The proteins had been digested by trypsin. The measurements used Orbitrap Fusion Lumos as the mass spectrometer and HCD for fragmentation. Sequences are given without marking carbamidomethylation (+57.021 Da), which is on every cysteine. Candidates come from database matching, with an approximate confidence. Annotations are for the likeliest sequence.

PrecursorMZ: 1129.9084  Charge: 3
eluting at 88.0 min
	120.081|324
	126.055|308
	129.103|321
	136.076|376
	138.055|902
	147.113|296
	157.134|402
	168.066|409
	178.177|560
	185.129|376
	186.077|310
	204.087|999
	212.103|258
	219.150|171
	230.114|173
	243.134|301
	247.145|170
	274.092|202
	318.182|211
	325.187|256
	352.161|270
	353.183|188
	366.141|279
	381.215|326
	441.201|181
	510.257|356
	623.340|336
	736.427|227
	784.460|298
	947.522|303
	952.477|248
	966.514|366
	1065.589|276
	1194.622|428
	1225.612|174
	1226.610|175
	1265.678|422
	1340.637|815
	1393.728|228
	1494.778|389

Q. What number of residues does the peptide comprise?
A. Peptide length = 31 residues.

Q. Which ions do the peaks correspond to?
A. y1+ 147.113, y3+ 381.215, y4+ 510.257, y5+ 623.340, y6+ 736.427, y8+ 966.514, y9+ 1065.589, y10+ 1194.622, y11+ 1265.678, y12+ 1393.728, y13+ 1494.778, b2+ 185.129, b8+ 784.460, b9+ 947.522, b11+ 1225.612, b12+ 1340.637, y1-H2O+ 129.103, a2+ 157.134, int PN 212.103, int TQ 230.114, int IE 243.134, imm(Y) 136.076, b11+ 13C 1226.610

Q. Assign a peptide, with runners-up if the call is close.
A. AIIEGTKAYYDDPNGTALTQAEVTELIEYAK, probability 99%

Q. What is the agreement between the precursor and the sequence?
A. A theoretical m/z of 1129.8996 puts the error at +7.8 ppm.